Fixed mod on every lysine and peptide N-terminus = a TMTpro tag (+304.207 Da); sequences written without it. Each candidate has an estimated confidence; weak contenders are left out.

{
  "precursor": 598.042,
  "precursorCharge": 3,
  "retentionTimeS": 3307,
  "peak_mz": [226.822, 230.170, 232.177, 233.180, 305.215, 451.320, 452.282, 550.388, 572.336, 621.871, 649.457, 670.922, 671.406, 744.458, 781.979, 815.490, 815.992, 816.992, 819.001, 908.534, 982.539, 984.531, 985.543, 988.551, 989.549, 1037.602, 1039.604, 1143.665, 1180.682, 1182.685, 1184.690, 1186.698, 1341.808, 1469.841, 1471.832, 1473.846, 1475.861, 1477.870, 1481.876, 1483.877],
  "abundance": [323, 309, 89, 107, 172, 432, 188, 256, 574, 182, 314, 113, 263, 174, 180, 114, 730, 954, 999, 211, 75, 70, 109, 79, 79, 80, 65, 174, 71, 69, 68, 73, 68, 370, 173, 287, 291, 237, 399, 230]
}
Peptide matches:
  FKSGDVVK (99%)
Elemental formula: C64[13C]21H141N13[15N]6O21 | Theoretical neutral mass: 1791.1076 Da | Bond coverage: 5 of 7 | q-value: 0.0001 | From protein: Dihydrolipoamide acetyltransferase component of pyruvate dehydrogenase complex (pdhC, Q6MPR6) | Species: Bdellovibrio bacteriovorus | Residues the ladder does not order: S3-D5
Marked peaks: y1 = 451.320; y2 = 550.388; y3 = 649.457; y6 = 908.534; y7^2 = 670.922; b1 = 452.282; b5 = 1143.665; b5^2 = 572.336; b6^2 = 621.871; b7 = 1341.808; b7^2 = 671.406; intact tag = 305.215

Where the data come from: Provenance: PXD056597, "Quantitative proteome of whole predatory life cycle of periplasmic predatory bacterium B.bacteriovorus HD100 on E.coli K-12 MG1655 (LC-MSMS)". The sample derives from Bdellovibrio bacteriovorus HD100. Sample details: strain: HD100 and K-12 MG1655; material: cell pellet; genotype: wild type; medium: Ca/HEPES buffer. The proteins were cleaved with trypsin. Instrument used: Orbitrap Fusion Lumos.